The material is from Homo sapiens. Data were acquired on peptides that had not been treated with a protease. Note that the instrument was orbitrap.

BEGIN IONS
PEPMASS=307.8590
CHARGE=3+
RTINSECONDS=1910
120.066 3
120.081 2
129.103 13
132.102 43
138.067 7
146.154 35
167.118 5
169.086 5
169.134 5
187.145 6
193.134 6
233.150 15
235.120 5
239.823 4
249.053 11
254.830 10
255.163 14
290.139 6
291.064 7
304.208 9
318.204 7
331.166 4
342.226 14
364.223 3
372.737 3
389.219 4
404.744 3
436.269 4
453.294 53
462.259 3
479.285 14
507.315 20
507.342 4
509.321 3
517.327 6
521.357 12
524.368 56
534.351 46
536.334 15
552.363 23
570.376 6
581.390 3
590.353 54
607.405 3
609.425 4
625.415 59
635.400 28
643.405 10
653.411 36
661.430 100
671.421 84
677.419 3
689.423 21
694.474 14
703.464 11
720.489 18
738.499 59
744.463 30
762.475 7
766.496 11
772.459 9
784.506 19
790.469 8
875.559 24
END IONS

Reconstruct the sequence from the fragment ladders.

Precursor m/z = 307.8590, charge = 3+, neutral mass = 920.555 Da.

y fragments, read from the C-terminus, starting with one water and one proton (19.018):
y1 132.102: +113.084 = L/I
y2 233.150: +101.048 = T
y ion 784.506: +551.356 = a gap (residues unknown)
Remainder from the last y ion to MH+: 137.06 = H

The b ladder begins at 1.007 (a proton) and is read from the N-terminus:
b2 235.120: +234.113 = a gap that may be A + Y, or F + S, or H + P (this step gives no order)
b4 462.259: +227.139 = a gap that may be A + R, or L/I + N, or Q + V (this step gives no order)
b5 590.353: +128.094 = K
b6 689.423: +99.070 = V
b7 790.469: +101.046 = T
What is left from the last b ion to MH+ less water: 113.08 = L/I

Across the two ladders, b 235.120 to the complement of y 784.506: 97.06 = P

The steps fix HP[227.139 Da]KVTL, where a mass stands for residues that they leave open. I and L are not distinguished.

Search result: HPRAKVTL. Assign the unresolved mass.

The gap of 227.139 is RA, calculated 227.138.
Its calculated mass is 920.556 Da, and the precursor gives 920.555.

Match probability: 0.99
Assignments: 661.430 is a6; 590.353 is b5; 453.294 is PRAK internal; 132.102 is y1; 653.411 is PRAKVT internal; 552.363 is PRAKV internal; 689.423 is b6; 784.506 is y7; 233.150 is y2; 766.496 is y7-H2O; 772.459 is b7-H2O; 790.469 is b7; 762.475 is a7; 235.120 is b2; 462.259 is b4